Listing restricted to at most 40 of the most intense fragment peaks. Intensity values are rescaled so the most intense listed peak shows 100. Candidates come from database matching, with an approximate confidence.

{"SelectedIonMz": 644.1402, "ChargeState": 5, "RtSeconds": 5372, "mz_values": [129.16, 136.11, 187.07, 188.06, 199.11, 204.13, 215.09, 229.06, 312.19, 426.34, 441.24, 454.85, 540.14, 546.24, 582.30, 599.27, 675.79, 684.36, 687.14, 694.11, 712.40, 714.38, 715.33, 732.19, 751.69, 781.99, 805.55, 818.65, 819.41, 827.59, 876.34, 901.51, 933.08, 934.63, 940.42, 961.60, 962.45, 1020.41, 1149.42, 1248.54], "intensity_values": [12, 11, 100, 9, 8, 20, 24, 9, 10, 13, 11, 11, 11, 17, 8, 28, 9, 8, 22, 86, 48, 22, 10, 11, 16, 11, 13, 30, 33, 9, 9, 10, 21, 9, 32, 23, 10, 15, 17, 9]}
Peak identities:
204.13: y2
901.51: y8
582.30: y10^2+
732.19: y13^2+
933.08: y17^2+
961.60: y18^2+
687.14: y19^3+
215.09: b2
934.63: b17^2+
129.16: y1-H2O
684.36: y6-NH3
312.19: b3-H2O
187.07: a2
136.11: immonium Y
Peptide matches: {"TIDDPRFSIIHGPFSALGEYVAERDLIGK": "fairly confident, 90%"}
Mods: none
Chemical formula: C146H226N38O44
Calculated mass: 3215.6615 Da
Error: +1.0 ppm
Share of listed intensity explained: 37%
Precursor neutral mass: 3215.665 Da
Order not fixed by the main ion series: T1-I2, D3-I10, P13-A16, G18-E19, Y20-V21, A22-I27, G28-K29

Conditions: Enzymatic digestion was performed using trypsin. Fragmentation: HCD; instrument: Orbitrap Fusion. MS2 resolution: low (0.5 m/z tolerance).